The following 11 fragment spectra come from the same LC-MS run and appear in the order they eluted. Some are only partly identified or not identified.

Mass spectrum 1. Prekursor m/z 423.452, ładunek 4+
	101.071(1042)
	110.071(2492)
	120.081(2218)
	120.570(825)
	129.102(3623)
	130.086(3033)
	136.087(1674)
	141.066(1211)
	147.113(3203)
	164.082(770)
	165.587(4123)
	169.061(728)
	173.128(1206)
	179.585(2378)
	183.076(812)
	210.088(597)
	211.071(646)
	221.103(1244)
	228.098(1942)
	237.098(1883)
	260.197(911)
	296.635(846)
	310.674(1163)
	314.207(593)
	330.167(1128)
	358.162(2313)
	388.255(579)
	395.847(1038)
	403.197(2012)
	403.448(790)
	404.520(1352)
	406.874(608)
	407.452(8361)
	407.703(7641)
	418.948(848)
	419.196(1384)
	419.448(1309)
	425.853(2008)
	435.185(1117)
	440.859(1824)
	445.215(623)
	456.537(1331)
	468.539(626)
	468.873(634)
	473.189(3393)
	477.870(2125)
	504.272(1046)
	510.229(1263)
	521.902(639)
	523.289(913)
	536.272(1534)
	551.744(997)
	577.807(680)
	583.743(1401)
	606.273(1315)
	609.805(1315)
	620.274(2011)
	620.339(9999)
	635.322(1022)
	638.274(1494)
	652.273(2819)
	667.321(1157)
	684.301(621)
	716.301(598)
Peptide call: [Delta:H(2)C(2)]-HGHDFNREM[Oxidation]HQLK
Posterior probability: 85%
Calculated mass: 1689.7794 Da | Share of listed intensity explained: 61% | Backbone bonds with an ion: 10 of 12 | From protein: Condensin complex subunit 1 (dpy-28, Q9U2M1) | Order taken from the database: N6-E8
Peak identities: 101.071 is immonium Q | 110.071 is immonium H | 120.081 is immonium F | 129.102 is y1-H2O | 130.086 is y1-NH3 | 136.087 is a1 | 147.113 is y1 | 164.082 is b1 | 179.585 is b3++ | 221.103 is b2 | 237.098 is b4++ | 260.197 is y2 | 330.167 is a3 | 358.162 is b3 | 388.255 is y3 | 406.874 is y9+++ | 407.452 is p-CH4SO++++ | 407.703 is p-CH4SO++++ M+1 | 418.948 is p-H2O++++ | 419.196 is p-NH3++++ | 419.448 is p-NH3++++ M+1 | 435.185 is b10+++ | 445.215 is y10+++ | 473.189 is b4 | 477.870 is b11+++ | 504.272 is y8-CH4SO++ | 510.229 is b8++ | 536.272 is y8++ | 577.807 is y9-CH4SO++ | 583.743 is b9++ | 609.805 is y9++ | 635.322 is y10-CH4SO++ | 652.273 is b10++ | 667.321 is y10++ | 716.301 is b11++

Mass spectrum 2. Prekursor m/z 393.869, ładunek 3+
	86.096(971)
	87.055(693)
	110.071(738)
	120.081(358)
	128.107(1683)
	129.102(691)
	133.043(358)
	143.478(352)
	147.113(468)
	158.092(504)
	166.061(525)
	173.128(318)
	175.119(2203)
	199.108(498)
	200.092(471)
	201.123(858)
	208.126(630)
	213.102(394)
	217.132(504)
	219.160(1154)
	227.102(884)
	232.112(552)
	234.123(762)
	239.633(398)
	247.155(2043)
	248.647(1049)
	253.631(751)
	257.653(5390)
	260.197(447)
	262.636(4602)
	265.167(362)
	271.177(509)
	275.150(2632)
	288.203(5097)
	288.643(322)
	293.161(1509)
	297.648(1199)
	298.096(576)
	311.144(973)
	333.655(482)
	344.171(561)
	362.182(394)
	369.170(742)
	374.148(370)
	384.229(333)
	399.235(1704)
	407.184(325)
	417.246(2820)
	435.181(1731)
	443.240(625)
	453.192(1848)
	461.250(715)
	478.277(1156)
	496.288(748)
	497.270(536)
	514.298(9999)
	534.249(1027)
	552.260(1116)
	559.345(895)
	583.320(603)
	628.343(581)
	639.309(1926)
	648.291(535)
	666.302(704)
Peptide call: [Acetyl]-IHC[Carbamidomethyl]VNPEIR
Posterior probability: 85%
Chemical formula: C50H82N16O15S | Calculated mass: 1178.5866 Da | Share of listed intensity explained: 64% | Backbone bonds with an ion: 7 of 8 | From protein: Chromosome condensation protein dpy-27 (dpy-27, P48996) | Order taken from the database: I1-H2
Peak identities: 86.096 is immonium L/I | 87.055 is immonium N | 110.071 is immonium H | 128.107 is a1 | 133.043 is immonium C(cam) | 158.092 is y1-NH3 | 175.119 is y1 | 227.102 is b3++ | 248.647 is y4-H2O++ | 257.653 is y4++ | 265.167 is a2 | 271.177 is y2-NH3 | 275.150 is b2-H2O | 288.203 is y2 | 293.161 is b2 | 298.096 is internal-HC[Carbamidomethyl] | 333.655 is b5++ | 374.148 is internal-C[Carbamidomethyl]VN | 399.235 is y3-H2O | 417.246 is y3 | 435.181 is b3-H2O | 453.192 is b3 | 496.288 is y4-H2O | 497.270 is y4-NH3 | 514.298 is y4 | 534.249 is b4-H2O | 552.260 is b4 | 628.343 is y5 | 648.291 is b5-H2O | 666.302 is b5

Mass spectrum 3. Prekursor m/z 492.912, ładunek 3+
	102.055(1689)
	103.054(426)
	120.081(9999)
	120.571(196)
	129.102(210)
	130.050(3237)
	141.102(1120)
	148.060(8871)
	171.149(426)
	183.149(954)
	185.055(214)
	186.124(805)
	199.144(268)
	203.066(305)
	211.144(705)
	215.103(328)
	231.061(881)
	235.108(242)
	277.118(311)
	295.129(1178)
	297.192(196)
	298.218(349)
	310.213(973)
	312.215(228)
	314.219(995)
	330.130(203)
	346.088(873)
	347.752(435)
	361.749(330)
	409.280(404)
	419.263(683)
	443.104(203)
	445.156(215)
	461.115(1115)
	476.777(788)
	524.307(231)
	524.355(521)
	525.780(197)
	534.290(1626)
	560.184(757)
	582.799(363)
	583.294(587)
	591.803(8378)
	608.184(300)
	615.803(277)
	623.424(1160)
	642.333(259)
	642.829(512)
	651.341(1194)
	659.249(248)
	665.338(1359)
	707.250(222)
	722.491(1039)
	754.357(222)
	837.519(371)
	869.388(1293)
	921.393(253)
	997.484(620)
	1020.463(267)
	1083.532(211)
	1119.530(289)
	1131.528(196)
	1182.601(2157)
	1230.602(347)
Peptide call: K[Carbamidomethyl]KPIVVDDDDFE
Posterior probability: 45%
Next best: [Carbamidomethyl]-KKPIVVDDDDFE [25%]; KK[Carbamidomethyl]PIVVDDDDFE [15%]
From protein: Mitotic chromosome and X-chromosome-associated protein mix-1 (mix-1, Q09591)
Peak identities for the first candidate: 102.055 is immonium E | 120.081 is immonium F | 130.050 is y1-H2O | 148.060 is y1 | 171.149 is internal-VV-CO | 183.149 is internal-PI-CO | 199.144 is internal-VV | 203.066 is internal-DD-CO | 211.144 is internal-PI | 215.103 is internal-VD | 231.061 is internal-DD | 277.118 is y2-H2O | 295.129 is y2 | 297.192 is b2-NH3 | 310.213 is internal-PIV | 312.215 is b5++ | 314.219 is b2 | 330.130 is internal-VDD | 346.088 is internal-DDD | 361.749 is b6++ | 409.280 is internal-PIVV | 419.263 is b7++ | 445.156 is internal-VDDD | 461.115 is internal-DDDD | 476.777 is b8++ | 524.307 is internal-PIVVD | 524.355 is b4 | 525.780 is b9-NH3++ | 534.290 is b9++ | 582.799 is b10-H2O++ | 583.294 is b10-NH3++ | 591.803 is b10++ | 623.424 is b5 | 665.338 is b11++ | 722.491 is b6 | 837.519 is b7 | 1182.601 is b10

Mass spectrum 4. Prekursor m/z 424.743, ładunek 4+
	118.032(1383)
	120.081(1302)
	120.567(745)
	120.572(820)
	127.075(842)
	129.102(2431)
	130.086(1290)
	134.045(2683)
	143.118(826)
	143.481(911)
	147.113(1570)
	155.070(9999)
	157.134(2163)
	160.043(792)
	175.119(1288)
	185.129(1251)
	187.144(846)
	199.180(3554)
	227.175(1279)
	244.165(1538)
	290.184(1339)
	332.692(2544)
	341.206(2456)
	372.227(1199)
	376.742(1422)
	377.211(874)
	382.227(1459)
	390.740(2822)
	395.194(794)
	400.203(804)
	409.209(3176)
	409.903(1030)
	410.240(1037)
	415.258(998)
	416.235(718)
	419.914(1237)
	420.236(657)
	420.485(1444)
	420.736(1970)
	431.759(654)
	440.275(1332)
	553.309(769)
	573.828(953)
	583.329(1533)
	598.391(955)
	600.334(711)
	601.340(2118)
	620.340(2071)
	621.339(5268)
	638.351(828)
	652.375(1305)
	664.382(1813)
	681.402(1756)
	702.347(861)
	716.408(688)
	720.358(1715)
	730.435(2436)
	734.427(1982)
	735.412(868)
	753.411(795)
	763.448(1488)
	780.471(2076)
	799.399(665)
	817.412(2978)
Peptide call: KIRPADVVPET[Dehydrated]IM[Oxidation]TK
Posterior probability: 25%
Next best: KIRPADVVPE[Dehydrated]TIM[Oxidation]TK [10%]
Peak identities for the first candidate: 129.102 is y1-H2O | 130.086 is y1-NH3 | 147.113 is y1 | 332.692 is b6-NH3++ | 341.206 is b6++ | 377.211 is y7-CH4SO++ | 382.227 is b7-NH3++ | 390.740 is b7++ | 395.194 is y3 | 400.203 is y7-H2O++ | 409.209 is y7++ | 420.236 is p-H2O++++ | 420.485 is p-NH3++++ | 420.736 is p-NH3++++ M+1 | 431.759 is b8-NH3++ | 440.275 is b8++ | 664.382 is b6-NH3 | 681.402 is b6 | 702.347 is y6-H2O | 720.358 is y6 | 753.411 is y7-CH4SO | 763.448 is b7-NH3 | 780.471 is b7 | 799.399 is y7-H2O | 817.412 is y7

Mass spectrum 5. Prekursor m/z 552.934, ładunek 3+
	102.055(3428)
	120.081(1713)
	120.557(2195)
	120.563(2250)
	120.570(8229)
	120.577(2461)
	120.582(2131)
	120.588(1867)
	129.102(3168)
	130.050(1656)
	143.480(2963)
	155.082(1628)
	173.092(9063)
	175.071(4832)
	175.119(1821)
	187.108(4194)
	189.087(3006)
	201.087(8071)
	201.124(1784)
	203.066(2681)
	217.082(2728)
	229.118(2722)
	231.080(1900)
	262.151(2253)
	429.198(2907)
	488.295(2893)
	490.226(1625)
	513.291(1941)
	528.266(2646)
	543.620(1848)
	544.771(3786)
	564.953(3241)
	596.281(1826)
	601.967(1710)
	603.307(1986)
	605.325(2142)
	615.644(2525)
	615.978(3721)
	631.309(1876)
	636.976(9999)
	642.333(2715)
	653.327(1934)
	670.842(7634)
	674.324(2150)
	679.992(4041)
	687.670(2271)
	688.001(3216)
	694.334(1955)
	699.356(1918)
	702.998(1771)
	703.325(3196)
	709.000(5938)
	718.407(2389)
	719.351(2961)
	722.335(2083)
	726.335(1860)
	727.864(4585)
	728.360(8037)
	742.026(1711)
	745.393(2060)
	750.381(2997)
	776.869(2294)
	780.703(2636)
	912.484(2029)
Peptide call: DSNGEEIH[Carbamidomethyl]LTLESR
Posterior probability: 75%
Peak identities: 102.055 is immonium E | 175.071 is a2 | 175.119 is y1 | 203.066 is b2 | 262.151 is y2 | 513.291 is y8++ | 605.325 is y5 | 642.333 is y10++ | 670.842 is y11++ | 718.407 is y6 | 719.351 is y12-NH3++ | 727.864 is y12++ | 728.360 is y12++ M+1 | 912.484 is y7

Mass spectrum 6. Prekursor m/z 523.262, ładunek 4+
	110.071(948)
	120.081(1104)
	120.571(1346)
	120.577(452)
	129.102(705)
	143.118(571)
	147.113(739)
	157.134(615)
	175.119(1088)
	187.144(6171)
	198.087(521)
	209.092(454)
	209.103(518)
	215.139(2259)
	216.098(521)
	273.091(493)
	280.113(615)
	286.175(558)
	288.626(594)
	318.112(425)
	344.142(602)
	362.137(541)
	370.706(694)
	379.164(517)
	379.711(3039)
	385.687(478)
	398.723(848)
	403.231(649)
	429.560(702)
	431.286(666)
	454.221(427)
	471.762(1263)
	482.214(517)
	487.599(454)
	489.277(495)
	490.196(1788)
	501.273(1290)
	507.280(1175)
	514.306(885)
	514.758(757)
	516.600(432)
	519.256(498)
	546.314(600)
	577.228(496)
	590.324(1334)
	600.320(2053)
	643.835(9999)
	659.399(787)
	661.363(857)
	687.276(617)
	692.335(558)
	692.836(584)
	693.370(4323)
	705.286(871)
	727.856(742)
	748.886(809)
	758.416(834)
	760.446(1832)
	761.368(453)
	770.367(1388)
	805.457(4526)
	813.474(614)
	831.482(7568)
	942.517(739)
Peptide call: [Acetyl]-M[Oxidation]TAQSQVSWAHPEYIKR
Posterior probability: 85%
Chemical formula: C92H140N26O28S | Calculated mass: 2089.0051 Da | Share of listed intensity explained: 43% | Backbone bonds with an ion: 10 of 16 | From protein: Zinc finger protein sdc-3 (sdc-3, P34706) | Order taken from the database: M1-A3, P12-K16
Peak identities: 110.071 is immonium H | 175.119 is y1 | 198.087 is internal-QS-H2O | 209.103 is internal-AH | 216.098 is internal-QS | 273.091 is b2-H2O | 362.137 is b3 | 403.231 is y6++ | 429.560 is y10+++ | 471.762 is y7++ | 482.214 is internal-SWAH | 490.196 is b4 | 507.280 is y8++ | 577.228 is b5 | 600.320 is y9++ | 643.835 is y10++ | 687.276 is b6-H2O | 693.370 is y11++ | 705.286 is b6 | 748.886 is y12-NH3++ | 805.457 is y6 | 942.517 is y7

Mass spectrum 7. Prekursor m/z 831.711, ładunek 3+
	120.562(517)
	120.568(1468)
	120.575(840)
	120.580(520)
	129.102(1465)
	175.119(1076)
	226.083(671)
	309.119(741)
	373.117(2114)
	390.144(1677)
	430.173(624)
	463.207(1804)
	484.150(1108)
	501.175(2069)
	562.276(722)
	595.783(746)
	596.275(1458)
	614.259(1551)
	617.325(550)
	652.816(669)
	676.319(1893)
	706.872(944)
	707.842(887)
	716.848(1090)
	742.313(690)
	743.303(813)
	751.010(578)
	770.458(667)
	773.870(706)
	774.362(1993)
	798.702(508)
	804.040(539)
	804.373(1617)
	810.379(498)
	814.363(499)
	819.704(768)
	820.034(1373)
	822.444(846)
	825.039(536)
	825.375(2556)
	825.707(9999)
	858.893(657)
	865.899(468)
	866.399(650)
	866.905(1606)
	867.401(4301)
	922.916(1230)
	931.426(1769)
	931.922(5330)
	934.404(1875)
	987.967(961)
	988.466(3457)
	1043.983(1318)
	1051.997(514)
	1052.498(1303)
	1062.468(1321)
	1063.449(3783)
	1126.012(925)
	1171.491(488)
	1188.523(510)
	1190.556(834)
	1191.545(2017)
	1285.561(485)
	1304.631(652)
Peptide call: QNM[Oxidation]QLEWDQLKEQ[Deamidated]ENVC[Carbamidomethyl]QR
Posterior probability: 95%
Chemical formula: C102H161N31O38S2 | Calculated mass: 2492.1060 Da | Share of listed intensity explained: 68% | Backbone bonds with an ion: 15 of 18 | From protein: Chromosome condensation protein dpy-27 (dpy-27, P48996) | Order taken from the database: Q1-N2, Q13-E14, C17-Q18
Peak identities: 175.119 is y1 | 226.083 is b2-NH3 | 373.117 is b3-NH3 | 390.144 is b3 | 430.173 is internal-WDQ | 463.207 is y3 | 501.175 is b4-NH3 | 562.276 is y4 | 596.275 is y9++ | 614.259 is b5-NH3 | 652.816 is y10++ | 676.319 is y5 | 707.842 is y11-H2O++ | 716.848 is y11++ | 742.313 is b6-H2O | 743.303 is b6-NH3 | 751.010 is y17+++ | 774.362 is y12++ | 810.379 is p-CH4SO+++ | 825.707 is p-H2O+++ | 858.893 is y13-NH3++ | 867.401 is y13++ | 922.916 is y14-H2O++ | 931.922 is y14++ | 934.404 is y7 | 988.466 is y15++ | 1043.983 is y16-NH3++ | 1052.498 is y16++ | 1063.449 is y8 | 1126.012 is y17++ | 1171.491 is b9-H2O | 1191.545 is y9 | 1285.561 is b10-NH3 | 1304.631 is y10

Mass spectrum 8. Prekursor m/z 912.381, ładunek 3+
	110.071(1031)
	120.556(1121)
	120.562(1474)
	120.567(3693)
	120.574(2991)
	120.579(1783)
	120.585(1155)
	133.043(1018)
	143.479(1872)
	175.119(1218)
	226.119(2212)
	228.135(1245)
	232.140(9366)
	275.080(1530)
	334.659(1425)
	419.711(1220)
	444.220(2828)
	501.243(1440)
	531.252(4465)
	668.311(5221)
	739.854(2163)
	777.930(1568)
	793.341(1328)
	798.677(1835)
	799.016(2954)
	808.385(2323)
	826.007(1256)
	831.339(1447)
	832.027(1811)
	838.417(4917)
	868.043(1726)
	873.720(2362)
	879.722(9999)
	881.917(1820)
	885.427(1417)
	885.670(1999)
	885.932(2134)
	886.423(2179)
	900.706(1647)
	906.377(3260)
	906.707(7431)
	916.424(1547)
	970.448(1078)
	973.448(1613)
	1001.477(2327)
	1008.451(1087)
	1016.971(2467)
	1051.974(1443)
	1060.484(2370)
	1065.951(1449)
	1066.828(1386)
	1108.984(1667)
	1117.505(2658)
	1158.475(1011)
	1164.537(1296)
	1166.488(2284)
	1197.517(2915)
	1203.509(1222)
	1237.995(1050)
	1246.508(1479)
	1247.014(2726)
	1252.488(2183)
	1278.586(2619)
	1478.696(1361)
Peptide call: GSVC[Carbamidomethyl]NSSNS[Phospho]FHSLNYYGIHSPDGR
Posterior probability: 95%
Chemical formula: C112H164N35O42PS | Calculated mass: 2734.1231 Da | Share of listed intensity explained: 67% | Backbone bonds with an ion: 15 of 23 | From protein: Condensin complex subunit dpy-26 (dpy-26, G5EGE9) | Order taken from the database: G1-V3, N5-S6, S7-S9, S12-L13, G17-I18, P21-D22
Peak identities: 110.071 is immonium H | 133.043 is immonium C(cam) | 175.119 is y1 | 226.119 is b3-H2O | 228.135 is internal-LN | 232.140 is y2 | 275.080 is internal-C[Carbamidomethyl]N | 334.659 is y6++ | 419.711 is y8++ | 444.220 is y4 | 501.243 is y9++ | 531.252 is y5 | 668.311 is y6 | 739.854 is y13++ | 808.385 is y14++ | 831.339 is y21+++ | 838.417 is y8 | 879.722 is p-H3PO4+++ | 881.917 is y15++ | 906.377 is p-H2O+++ | 906.707 is p-NH3+++ | 916.424 is y16-H3PO4++ | 973.448 is y17-H3PO4++ | 1001.477 is y9 | 1016.971 is y18-H3PO4++ | 1060.484 is y19-H3PO4++ | 1065.951 is y18++ | 1117.505 is y20-H3PO4++ | 1164.537 is y10 | 1166.488 is y20++ | 1197.517 is y21-H3PO4++ | 1203.509 is b22-H3PO4++ | 1237.995 is y21-NH3++ | 1246.508 is y21++ | 1247.014 is y21++ M+1 | 1278.586 is y11 | 1478.696 is y13

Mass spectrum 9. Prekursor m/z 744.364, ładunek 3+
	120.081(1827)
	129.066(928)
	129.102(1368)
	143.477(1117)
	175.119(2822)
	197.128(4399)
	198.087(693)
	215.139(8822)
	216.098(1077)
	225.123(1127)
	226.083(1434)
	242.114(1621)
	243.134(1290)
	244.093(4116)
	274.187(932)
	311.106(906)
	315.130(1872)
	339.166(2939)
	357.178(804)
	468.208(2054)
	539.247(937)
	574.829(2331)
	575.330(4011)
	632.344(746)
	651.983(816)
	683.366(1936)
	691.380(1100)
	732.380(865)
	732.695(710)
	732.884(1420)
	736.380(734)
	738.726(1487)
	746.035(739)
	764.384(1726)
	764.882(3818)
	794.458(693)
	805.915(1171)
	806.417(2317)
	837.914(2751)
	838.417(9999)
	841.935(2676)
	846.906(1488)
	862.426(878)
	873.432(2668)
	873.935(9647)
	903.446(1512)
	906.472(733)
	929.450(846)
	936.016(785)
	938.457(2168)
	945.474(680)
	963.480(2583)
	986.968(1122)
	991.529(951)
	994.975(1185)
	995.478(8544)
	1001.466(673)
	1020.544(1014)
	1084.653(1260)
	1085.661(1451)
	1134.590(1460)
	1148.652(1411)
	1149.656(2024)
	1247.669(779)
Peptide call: EINEAFM[Dioxidation]TDPEKFM[Oxidation]LLVR
Posterior probability: 90%
Chemical formula: C98H155N23O32S2 | Calculated mass: 2230.0650 Da | Share of listed intensity explained: 35% | Backbone bonds with an ion: 10 of 17 | From protein: Zinc finger protein sdc-3 (sdc-3, P34706) | Order taken from the database: E1-I2, M7-T8, P10-K12, F13-L16
Peak identities: 120.081 is immonium F | 175.119 is y1 | 215.139 is a2 | 225.123 is b2-H2O | 243.134 is b2 | 274.187 is y2 | 315.130 is internal-NEA | 339.166 is b3-H2O | 357.178 is b3 | 468.208 is b4-H2O | 539.247 is b5-H2O | 574.829 is y9++ | 632.344 is y10++ | 732.380 is y12-CH4SO++ | 732.884 is y12-CH4SO++ M+1 | 764.384 is y12++ | 794.458 is y6 | 805.915 is y13-CH4SO++ | 837.914 is y13++ | 873.432 is y14++ | 929.450 is y15-NH3++ | 994.975 is y16++ | 1084.653 is y9-CH4SO | 1085.661 is y9-CH4SO M+1 | 1148.652 is y9

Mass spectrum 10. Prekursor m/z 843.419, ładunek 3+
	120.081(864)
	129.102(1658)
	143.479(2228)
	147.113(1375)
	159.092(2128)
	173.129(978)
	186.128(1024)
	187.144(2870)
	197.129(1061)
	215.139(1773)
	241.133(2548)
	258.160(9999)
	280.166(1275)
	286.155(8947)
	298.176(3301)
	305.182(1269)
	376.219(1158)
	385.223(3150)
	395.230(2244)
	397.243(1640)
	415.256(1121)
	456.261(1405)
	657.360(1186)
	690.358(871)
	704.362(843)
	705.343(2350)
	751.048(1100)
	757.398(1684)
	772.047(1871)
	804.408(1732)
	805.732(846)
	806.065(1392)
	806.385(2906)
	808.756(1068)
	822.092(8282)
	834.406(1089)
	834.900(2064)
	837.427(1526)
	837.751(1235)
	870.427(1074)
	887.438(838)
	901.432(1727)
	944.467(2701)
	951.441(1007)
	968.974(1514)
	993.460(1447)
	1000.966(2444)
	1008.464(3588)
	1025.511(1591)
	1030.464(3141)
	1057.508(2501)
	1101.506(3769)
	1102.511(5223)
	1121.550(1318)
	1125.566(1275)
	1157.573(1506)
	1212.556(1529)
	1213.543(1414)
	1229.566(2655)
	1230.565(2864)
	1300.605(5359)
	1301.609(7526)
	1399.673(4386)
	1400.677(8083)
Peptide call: ITTVLNMKPEEILGM[Oxidation]VEEAAGTK plus a potassium ion in place of a proton (+37.956 Da), site not determined
Posterior probability: 90%
From protein: Mitotic chromosome and X-chromosome-associated protein mix-1 (mix-1, Q09591)
Peak identities: 129.102 is y1-H2O | 147.113 is y1 | 187.144 is a2 | 197.129 is b2-H2O | 215.139 is b2 | 298.176 is b3-H2O | 305.182 is y3 | 376.219 is y4 | 397.243 is b4-H2O | 415.256 is b4 | 704.362 is b12++ | 705.343 is y7 | 772.047 is y21+++ | 804.408 is y8 | 837.427 is p-H2O+++ | 837.751 is p-NH3+++ | 944.467 is y10-CH4SO | 951.441 is y9 | 1000.966 is y18++ | 1008.464 is y10 | 1057.508 is y19++ | 1121.550 is y11 | 1125.566 is y21-CH4SO++ | 1157.573 is y21++

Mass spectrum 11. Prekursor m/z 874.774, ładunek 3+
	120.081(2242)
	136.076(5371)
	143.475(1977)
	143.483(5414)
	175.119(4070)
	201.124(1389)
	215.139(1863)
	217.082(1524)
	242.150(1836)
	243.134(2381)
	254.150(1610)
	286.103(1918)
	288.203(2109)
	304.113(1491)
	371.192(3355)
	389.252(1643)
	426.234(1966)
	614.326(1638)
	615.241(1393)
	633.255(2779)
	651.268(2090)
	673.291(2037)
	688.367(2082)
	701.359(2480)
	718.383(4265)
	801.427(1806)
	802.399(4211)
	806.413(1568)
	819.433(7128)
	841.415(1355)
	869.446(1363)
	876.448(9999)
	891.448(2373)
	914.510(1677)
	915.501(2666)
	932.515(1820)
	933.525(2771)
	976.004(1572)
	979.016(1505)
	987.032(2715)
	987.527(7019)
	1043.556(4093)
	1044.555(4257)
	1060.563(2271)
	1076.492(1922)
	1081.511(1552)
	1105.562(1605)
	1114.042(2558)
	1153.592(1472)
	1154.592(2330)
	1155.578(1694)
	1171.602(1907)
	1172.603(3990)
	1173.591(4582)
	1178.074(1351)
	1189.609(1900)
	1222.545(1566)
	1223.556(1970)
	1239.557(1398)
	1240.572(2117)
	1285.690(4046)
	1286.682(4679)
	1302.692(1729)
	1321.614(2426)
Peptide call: unassigned

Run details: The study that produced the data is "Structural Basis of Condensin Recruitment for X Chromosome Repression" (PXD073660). Sample from Caenorhabditis elegans. Digestion: trypsin. Spectra from Orbitrap Ascend.